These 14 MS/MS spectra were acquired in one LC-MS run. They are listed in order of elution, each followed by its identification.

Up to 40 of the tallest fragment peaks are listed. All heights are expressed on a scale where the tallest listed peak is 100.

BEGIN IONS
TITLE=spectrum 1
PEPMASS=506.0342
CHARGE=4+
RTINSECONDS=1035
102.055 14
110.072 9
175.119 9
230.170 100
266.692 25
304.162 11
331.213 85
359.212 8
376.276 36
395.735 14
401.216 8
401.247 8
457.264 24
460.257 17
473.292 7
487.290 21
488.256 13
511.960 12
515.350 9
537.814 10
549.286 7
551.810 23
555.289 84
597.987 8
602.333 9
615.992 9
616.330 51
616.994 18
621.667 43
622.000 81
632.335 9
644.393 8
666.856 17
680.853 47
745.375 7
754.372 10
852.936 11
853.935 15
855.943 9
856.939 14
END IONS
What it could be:
  (tmt)-EEQK(tmt)EEEERK(tmt), probability 99%
Mods: a TMT 6/10/11-plex tag on the N-terminus, a TMT 6/10/11-plex tag on K4 and a TMT 6/10/11-plex tag on K10
Formula: C77[13C]12H148N19[15N]3O30
Bonds covered: 8 of 9
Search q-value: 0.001
Protein: DDRGK domain-containing protein 1 (Ddrgk1, D3ZAS9)
Residues: 192-201
Species: Rattus norvegicus
Interpreted peaks:
102.06,immonium E
230.17,tag ion
266.69,y2²⁺
331.21,y3²⁺
359.21,b1
376.28,y1
395.74,y4²⁺
460.26,y5²⁺
487.29,b4²⁺
488.26,b2
511.96,y8³⁺
515.35,y2-NH3
549.29,b9³⁺
551.81,b5²⁺
616.33,b6²⁺
644.39,y3-NH3
680.85,b7²⁺
745.38,b8²⁺

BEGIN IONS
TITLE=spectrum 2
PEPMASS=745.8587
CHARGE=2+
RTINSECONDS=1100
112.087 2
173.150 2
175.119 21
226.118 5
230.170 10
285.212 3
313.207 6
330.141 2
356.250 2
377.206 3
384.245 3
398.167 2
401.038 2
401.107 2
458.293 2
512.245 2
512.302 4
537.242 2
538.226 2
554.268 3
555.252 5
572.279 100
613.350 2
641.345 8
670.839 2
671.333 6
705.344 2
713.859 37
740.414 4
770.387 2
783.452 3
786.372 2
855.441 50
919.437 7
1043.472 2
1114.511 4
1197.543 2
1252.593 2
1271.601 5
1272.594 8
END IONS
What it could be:
  (tmt)-M(ox)AQEVDPQGDR, probability 99%
Mods: a TMT 6/10/11-plex tag on the N-terminus and oxidation on M1
Formula: C57[13C]4H100N17[15N]O23S
Bonds covered: 5 of 10
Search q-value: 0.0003
Interpreted peaks:
112.09,immonium R-NH3
175.12,y1
226.12,int PQ
230.17,tag ion
330.14,y3-NH3
377.21,b1
384.25,b2-CH4SO
398.17,int DPQG
512.30,b3-CH4SO
554.27,y5-H2O
555.25,y5-NH3
572.28,y5
641.35,b4-CH4SO
705.34,b4
713.86,precursor-CH4SO²⁺
740.41,b5-CH4SO
786.37,y7
855.44,b6-CH4SO
919.44,b6
1043.47,y9
1114.51,y10
1252.59,b10-CH4SO

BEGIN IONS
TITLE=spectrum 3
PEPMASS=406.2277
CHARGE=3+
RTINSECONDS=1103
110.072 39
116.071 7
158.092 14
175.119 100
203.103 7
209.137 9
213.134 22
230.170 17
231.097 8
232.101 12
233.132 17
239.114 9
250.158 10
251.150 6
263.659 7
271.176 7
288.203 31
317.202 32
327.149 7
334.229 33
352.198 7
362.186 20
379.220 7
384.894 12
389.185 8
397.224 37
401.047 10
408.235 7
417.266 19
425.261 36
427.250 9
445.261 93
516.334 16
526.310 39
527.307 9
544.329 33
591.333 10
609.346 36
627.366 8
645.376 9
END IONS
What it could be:
  (tmt)-SQVM(ox)THLR, probability 99%
Mods: a TMT 6/10/11-plex tag on the N-terminus and oxidation on M4
Formula: C48[13C]4H90N15[15N]O15S
Bonds covered: 7 of 7
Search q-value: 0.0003
Protein: Amyloid-beta precursor protein (App, P08592)
Residues: 528-535
Species: Rattus norvegicus
Interpreted peaks:
110.07,immonium H
158.09,y1-NH3
175.12,y1
213.13,y3²⁺
230.17,tag ion
239.11,int TH
251.15,int HL
263.66,y4²⁺
271.18,y2-NH3
288.20,y2
317.20,b1
352.20,int THL
384.89,precursor-CH4SO³⁺
408.24,y3-NH3
417.27,a2
425.26,y3
427.25,b2-H2O
445.26,b2
516.33,a3
526.31,y4
527.31,b3-NH3
544.33,b3
609.35,y5-CH4SO
627.37,b4-CH4SO

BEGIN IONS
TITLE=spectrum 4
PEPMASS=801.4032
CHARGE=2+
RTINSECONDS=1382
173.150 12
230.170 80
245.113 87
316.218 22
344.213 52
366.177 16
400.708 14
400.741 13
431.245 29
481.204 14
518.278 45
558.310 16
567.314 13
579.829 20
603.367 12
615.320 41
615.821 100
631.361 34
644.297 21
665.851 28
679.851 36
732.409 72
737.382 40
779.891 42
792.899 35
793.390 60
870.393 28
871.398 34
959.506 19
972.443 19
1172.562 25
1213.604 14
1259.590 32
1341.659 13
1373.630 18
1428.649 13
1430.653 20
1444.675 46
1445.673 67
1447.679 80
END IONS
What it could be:
  (tmt)-NSSLTPERDQPE, probability 99%
Mods: a TMT 6/10/11-plex tag on the N-terminus
Formula: C63[13C]4H109N18[15N]O26
Bonds covered: 8 of 11
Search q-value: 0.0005
Protein: Cytotoxic T lymphocyte-associated protein 2 alpha (Ctla2a, D3ZHI6)
Residues: 177-188
Species: Rattus norvegicus
Interpreted peaks:
230.17,tag ion
245.11,y2
316.22,a1
344.21,b1
431.25,b2
518.28,b3
603.37,a4
615.32,b9²⁺
631.36,b4
644.30,y5
732.41,b5
870.39,y7

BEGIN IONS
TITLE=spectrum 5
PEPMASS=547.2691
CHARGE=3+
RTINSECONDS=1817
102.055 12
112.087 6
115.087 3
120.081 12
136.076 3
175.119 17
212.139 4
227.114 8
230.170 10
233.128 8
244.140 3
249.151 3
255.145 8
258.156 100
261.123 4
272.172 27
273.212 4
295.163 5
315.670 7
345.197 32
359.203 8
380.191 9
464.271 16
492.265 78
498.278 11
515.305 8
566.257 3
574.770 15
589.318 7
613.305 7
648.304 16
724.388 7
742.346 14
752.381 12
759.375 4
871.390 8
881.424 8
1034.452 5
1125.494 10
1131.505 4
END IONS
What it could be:
  (tmt)-DFPYEEDSRPR, probability 99%
Mods: a TMT 6/10/11-plex tag on the N-terminus
Formula: C69[13C]4H107N18[15N]O24
Bonds covered: 9 of 10
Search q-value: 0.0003
Protein: Splicing factor 45 (Rbm17, Q6AY02)
Residues: 191-201
Species: Rattus norvegicus
Interpreted peaks:
102.06,immonium E
112.09,immonium R-NH3
120.08,immonium F
136.08,immonium Y
175.12,y1
230.17,tag ion
233.13,int PY-CO
244.14,int SR
249.15,y4-H2O²⁺
255.15,y2-NH3
258.16,y4²⁺
261.12,int PY
272.17,y2
315.67,y5²⁺
345.20,b1
380.19,y6²⁺
464.27,a2
492.27,b2
498.28,y4-NH3
515.31,y4
566.26,y9-NH3²⁺
574.77,y9²⁺
589.32,b3
613.31,y5-NH3
648.30,y10²⁺
724.39,a4
742.35,y6-NH3
752.38,b4
759.38,y6
871.39,y7-NH3
881.42,b5
1034.45,y8-NH3
1125.49,b7
1131.51,y9-NH3

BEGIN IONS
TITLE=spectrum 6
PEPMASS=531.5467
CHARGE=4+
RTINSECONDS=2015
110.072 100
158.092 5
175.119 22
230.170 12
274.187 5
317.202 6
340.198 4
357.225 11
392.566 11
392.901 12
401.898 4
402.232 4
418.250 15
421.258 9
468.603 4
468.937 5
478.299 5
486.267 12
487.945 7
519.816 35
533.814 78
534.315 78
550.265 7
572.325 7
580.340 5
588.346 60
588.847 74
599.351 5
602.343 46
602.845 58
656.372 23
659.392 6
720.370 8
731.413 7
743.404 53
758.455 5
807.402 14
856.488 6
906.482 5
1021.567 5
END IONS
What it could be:
  (tmt)-STPGLRPQHLSGLEM(ox)VR, probability 99%
Mods: a TMT 6/10/11-plex tag on the N-terminus and oxidation on M15
Formula: C88[13C]4H156N27[15N]O27S
Bonds covered: 11 of 16
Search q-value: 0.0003
Protein: RNA 3'-terminal phosphate cyclase (Rtca, A0A8I6AF49)
Residues: 44-60
Species: Rattus norvegicus
Interpreted peaks:
110.07,immonium H
158.09,y1-NH3
175.12,y1
230.17,tag ion
274.19,y2
317.20,b1
357.23,y3-CH4SO
401.90,b9³⁺
402.23,b9³⁺ isotope
418.25,b2
421.26,b6²⁺
468.60,b11³⁺
468.94,b11³⁺ isotope
486.27,y4-CH4SO
533.81,b8²⁺
534.32,b8²⁺ isotope
550.27,y4
572.33,b4
599.35,y5-CH4SO
602.34,b9²⁺
602.85,b9²⁺ isotope
656.37,y6-CH4SO
720.37,y6
743.40,y7-CH4SO
807.40,y7
856.49,y8-CH4SO

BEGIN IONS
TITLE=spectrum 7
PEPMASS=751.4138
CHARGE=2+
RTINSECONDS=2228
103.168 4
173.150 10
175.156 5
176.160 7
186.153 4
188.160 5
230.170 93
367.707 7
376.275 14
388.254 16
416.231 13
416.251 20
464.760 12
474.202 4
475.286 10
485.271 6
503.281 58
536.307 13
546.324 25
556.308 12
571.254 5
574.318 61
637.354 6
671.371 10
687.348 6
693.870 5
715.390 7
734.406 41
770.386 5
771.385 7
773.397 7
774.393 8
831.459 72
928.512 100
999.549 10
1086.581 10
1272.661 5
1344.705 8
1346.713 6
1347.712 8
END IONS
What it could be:
  (tmt)-WSAPPPTC(cam)K(tmt), probability 99%
Mods: a TMT 6/10/11-plex tag on the N-terminus, carbamidomethylation on C8 and a TMT 6/10/11-plex tag on K9
Formula: C63[13C]8H110N14[15N]2O17S
Bonds covered: 8 of 8
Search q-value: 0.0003
Protein: P-selectin (Selp, P98106)
Residues: 560-568
Species: Rattus norvegicus
Interpreted peaks:
230.17,tag ion
367.71,y4²⁺
376.28,y1
388.25,a1
416.23,y5²⁺
416.25,b1
464.76,y6²⁺
475.29,a2
485.27,b2-H2O
503.28,b2
536.31,y2
546.32,a3
556.31,b3-H2O
574.32,b3
637.35,y3
671.37,b4
734.41,y4
831.46,y5
928.51,y6
999.55,y7
1086.58,y8

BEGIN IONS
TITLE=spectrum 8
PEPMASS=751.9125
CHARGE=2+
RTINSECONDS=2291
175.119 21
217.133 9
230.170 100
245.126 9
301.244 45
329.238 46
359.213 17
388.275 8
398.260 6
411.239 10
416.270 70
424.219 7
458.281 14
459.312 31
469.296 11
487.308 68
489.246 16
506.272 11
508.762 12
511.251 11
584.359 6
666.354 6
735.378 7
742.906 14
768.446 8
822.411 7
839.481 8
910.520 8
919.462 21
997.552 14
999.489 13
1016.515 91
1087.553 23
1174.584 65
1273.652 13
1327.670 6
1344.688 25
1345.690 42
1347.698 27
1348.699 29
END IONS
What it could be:
  (tmt)-VSAPPSAASPFSR, probability 99%
Mods: a TMT 6/10/11-plex tag on the N-terminus
Formula: C64[13C]4H108N17[15N]O20
Bonds covered: 10 of 12
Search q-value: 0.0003
Protein: Synaptopodin (Synpo, Q9Z327)
Residues: 393-405
Species: Rattus norvegicus
Interpreted peaks:
175.12,y1
230.17,tag ion
245.13,y2-NH3
301.24,a1
329.24,b1
388.28,a2
398.26,b2-H2O
416.27,b2
424.22,int PPSAA
459.31,a3
469.30,b3-H2O
487.31,b3
489.25,y4-NH3
506.27,y4
508.76,y10²⁺
511.25,int PPSAAS
584.36,b4
735.38,y7
742.91,precursor-H2O²⁺
768.45,b6
822.41,y8
839.48,b7
910.52,b8
919.46,y9
997.55,b9
999.49,y10-NH3
1016.52,y10
1087.55,y11
1174.58,y12

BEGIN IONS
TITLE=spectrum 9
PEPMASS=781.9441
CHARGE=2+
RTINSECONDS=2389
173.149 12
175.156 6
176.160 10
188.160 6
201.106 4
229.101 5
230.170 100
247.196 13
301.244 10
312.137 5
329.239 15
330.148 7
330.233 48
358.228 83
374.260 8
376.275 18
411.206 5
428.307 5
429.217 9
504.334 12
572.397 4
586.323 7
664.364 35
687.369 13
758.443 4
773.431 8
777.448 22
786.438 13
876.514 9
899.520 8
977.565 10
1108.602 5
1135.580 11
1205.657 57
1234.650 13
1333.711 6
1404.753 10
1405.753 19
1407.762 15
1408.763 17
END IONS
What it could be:
  (tmt)-QPMTVIC(cam)QK(tmt), probability 99%
Mods: a TMT 6/10/11-plex tag on the N-terminus, carbamidomethylation on C7 and a TMT 6/10/11-plex tag on K9
Formula: C62[13C]8H121N15[15N]2O18S2
Bonds covered: 8 of 8
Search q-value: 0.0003
Protein: C4b-binding protein alpha chain (C4bpa, Q63514)
Residues: 306-314
Species: Rattus norvegicus
Interpreted peaks:
201.11,int PM-CO
229.10,int PM
230.17,tag ion
312.14,int PMT-H2O
330.15,int PMT
330.23,a1
358.23,b1
376.28,y1
429.22,int PMTV
504.33,y2
586.32,b3
664.36,y3
687.37,b4
758.44,a5
773.43,precursor-NH3²⁺
777.45,y4
786.44,b5
876.51,y5
899.52,b6
977.57,y6
1108.60,y7
1205.66,y8

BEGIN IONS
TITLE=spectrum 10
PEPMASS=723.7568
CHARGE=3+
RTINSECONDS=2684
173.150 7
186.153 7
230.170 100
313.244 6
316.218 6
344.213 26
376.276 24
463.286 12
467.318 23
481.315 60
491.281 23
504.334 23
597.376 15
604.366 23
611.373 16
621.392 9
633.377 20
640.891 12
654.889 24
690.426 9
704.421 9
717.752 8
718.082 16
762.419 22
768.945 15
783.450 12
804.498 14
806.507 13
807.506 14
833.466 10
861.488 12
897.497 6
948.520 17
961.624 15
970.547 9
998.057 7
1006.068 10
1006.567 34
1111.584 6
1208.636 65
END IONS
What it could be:
  (tmt)-NFLK(tmt)PYSVEEQK(tmt), probability 99%
Mods: a TMT 6/10/11-plex tag on the N-terminus, a TMT 6/10/11-plex tag on K4 and a TMT 6/10/11-plex tag on K12
Formula: C92[13C]12H164N19[15N]3O27
Bonds covered: 11 of 11
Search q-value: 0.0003
Interpreted peaks:
230.17,tag ion
316.22,a1
344.21,b1
376.28,y1
463.29,a2
481.32,b4²⁺
491.28,b2
504.33,y2
604.37,b3
611.37,b6²⁺
633.38,y3
654.89,b7²⁺
704.42,b8²⁺
717.75,precursor-H2O³⁺
718.08,precursor-NH3³⁺
762.42,y4
768.95,b9²⁺
783.45,y9²⁺
833.47,b10²⁺
861.49,y5
897.50,b11²⁺
948.52,y6
961.62,b4
1111.58,y7
1208.64,y8

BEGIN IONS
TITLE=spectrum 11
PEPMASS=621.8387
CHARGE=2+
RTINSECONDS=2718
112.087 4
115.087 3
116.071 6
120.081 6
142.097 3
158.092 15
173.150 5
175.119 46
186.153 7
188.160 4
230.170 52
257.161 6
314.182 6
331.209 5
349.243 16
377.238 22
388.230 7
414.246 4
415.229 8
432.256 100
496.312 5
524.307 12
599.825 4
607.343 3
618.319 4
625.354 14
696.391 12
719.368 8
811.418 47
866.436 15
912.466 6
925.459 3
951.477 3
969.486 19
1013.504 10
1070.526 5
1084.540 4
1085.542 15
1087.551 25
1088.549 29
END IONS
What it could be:
  (tmt)-FFTADTGVR, probability 99%
Mods: a TMT 6/10/11-plex tag on the N-terminus
Formula: C54[13C]4H88N13[15N]O16
Bonds covered: 8 of 8
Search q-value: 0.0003
Protein: Cochlin (Coch, A0ABK0LJ20)
Residues: 280-288
Species: Rattus norvegicus
Interpreted peaks:
112.09,immonium R-NH3
120.08,immonium F
158.09,y1-NH3
175.12,y1
230.17,tag ion
257.16,y2-NH3
314.18,y3-NH3
331.21,y3
349.24,a1
377.24,b1
414.25,y4-H2O
415.23,y4-NH3
432.26,y4
496.31,a2
524.31,b2
607.34,b3-H2O
618.32,y6
625.35,b3
696.39,b4
719.37,y7
811.42,b5
866.44,y8
912.47,b6
951.48,b7-H2O
969.49,b7

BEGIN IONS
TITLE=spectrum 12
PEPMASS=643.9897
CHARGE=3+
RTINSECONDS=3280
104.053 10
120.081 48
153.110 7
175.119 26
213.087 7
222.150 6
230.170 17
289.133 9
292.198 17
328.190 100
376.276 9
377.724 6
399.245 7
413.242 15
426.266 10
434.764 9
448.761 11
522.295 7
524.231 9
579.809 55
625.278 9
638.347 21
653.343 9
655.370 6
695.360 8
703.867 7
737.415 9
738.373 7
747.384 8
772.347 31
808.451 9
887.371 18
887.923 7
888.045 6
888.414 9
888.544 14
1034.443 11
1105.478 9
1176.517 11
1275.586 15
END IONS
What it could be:
  (tmt)-GRPDVAAFDFTSMMR, probability 99%
Mods: a TMT 6/10/11-plex tag on the N-terminus
Formula: C81[13C]4H133N22[15N]O24S2
Bonds covered: 11 of 14
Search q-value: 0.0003
Protein: [F-actin]-monooxygenase MICAL1 (Mical1, D3ZBP4)
Residues: 357-371
Species: Rattus norvegicus
Interpreted peaks:
104.05,immonium M
120.08,immonium F
175.12,y1
213.09,int PD
222.15,b2²⁺
230.17,tag ion
289.13,y2-NH3
328.19,b4²⁺
377.72,b5²⁺
413.24,b6²⁺
426.27,b2-NH3
448.76,b7²⁺
522.30,b8²⁺
524.23,y4
579.81,b9²⁺
625.28,y5
638.35,b4-NH3
653.34,b10²⁺
655.37,b4
703.87,b11²⁺
737.42,b5-NH3
738.37,b12-H2O²⁺
747.38,b12²⁺
772.35,y6
808.45,b6-NH3
887.37,y7
1034.44,y8
1105.48,y9
1176.52,y10
1275.59,y11

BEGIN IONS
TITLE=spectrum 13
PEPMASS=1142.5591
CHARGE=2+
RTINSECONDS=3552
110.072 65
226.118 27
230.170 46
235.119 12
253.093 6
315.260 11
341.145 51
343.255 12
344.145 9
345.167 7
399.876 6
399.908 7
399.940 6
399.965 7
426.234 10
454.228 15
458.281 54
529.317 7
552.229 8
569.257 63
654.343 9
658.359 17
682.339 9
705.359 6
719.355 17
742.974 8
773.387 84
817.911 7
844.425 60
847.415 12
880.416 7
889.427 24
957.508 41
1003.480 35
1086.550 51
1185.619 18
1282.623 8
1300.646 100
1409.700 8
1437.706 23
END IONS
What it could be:
  (tmt)-LDAEDAIEVDHPQDLDIF, probability 99%
Mods: a TMT 6/10/11-plex tag on the N-terminus
Formula: C98[13C]4H155N22[15N]O36
Bonds covered: 13 of 17
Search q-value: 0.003
Protein: Phosphorylated adapter RNA export protein (Phax, Q63068)
Residues: 368-385
Species: Rattus norvegicus
Interpreted peaks:
110.07,immonium H
226.12,int PQ
230.17,tag ion
235.12,int HP
253.09,int DH
315.26,a1
341.15,int PQD
343.26,b1
344.15,int EVD
454.23,int PQDL
458.28,b2
529.32,b3
569.26,int PQDLD
658.36,b4
682.34,int PQDLDI
719.36,b11²⁺
773.39,b5
844.43,b6
847.42,y7
880.42,b14-H2O²⁺
889.43,b14²⁺
957.51,b7
1003.48,b16²⁺
1086.55,b8
1185.62,b9
1300.65,b10
1437.71,b11

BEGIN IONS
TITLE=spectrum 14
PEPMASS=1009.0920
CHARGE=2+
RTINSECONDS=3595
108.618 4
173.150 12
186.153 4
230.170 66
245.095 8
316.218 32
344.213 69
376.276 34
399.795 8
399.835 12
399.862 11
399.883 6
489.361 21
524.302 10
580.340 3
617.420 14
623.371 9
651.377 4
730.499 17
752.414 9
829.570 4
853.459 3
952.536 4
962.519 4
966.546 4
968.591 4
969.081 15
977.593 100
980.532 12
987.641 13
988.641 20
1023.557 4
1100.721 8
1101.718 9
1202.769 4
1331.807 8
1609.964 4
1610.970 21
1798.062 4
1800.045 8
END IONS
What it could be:
  (tmt)-NPM(ox)VETLGTVLQLK(tmt), probability 99%
Mods: a TMT 6/10/11-plex tag on the N-terminus, oxidation on M3 and a TMT 6/10/11-plex tag on K14
Formula: C84[13C]8H159N19[15N]2O26S
Bonds covered: 8 of 13
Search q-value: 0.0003
Protein: Tyrosine-protein phosphatase non-receptor type 11 (Ptpn11, P41499)
Residues: 200-213
Species: Rattus norvegicus
Interpreted peaks:
230.17,tag ion
316.22,a1
344.21,b1
376.28,y1
489.36,y2
524.30,b3-CH4SO
617.42,y3
623.37,b4-CH4SO
730.50,y4
752.41,b5-CH4SO
829.57,y5
853.46,b6-CH4SO
966.55,b7-CH4SO
987.64,y7
1100.72,y8
1101.72,y8 isotope
1609.96,y13-CH4SO

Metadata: Derived from Rattus norvegicus. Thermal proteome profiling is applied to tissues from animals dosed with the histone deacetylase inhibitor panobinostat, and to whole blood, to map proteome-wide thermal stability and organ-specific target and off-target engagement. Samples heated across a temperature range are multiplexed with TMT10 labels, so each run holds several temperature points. Enzyme: trypsin. The fragmentation method was HCD, and the measurements were made on Q Exactive.